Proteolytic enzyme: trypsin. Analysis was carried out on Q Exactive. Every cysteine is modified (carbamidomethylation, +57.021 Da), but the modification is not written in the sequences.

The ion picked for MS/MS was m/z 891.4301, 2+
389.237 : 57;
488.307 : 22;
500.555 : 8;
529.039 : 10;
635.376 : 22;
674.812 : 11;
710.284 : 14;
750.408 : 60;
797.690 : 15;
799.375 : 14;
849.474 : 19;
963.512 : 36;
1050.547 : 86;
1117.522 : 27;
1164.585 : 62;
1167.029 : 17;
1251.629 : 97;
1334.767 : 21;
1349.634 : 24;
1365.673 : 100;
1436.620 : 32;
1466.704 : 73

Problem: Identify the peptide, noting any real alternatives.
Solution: SVETNSNSNVDFVIEK [99%]

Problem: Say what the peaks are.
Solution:
* 389.237 = y3 +IEK
* 488.307 = y4 +V
* 635.376 = y5 +F
* 750.408 = y6 +D
* 849.474 = y7 +V
* 963.512 = y8 +N
* 1050.547 = y9 +S
* 1164.585 = y10 +N
* 1251.629 = y11 +S
* 1365.673 = y12 +N
* 1466.704 = y13 +T
* 674.812 = y12-NH3^2

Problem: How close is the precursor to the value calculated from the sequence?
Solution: Calculation gives m/z 891.4312, hence an error of -1.3 ppm.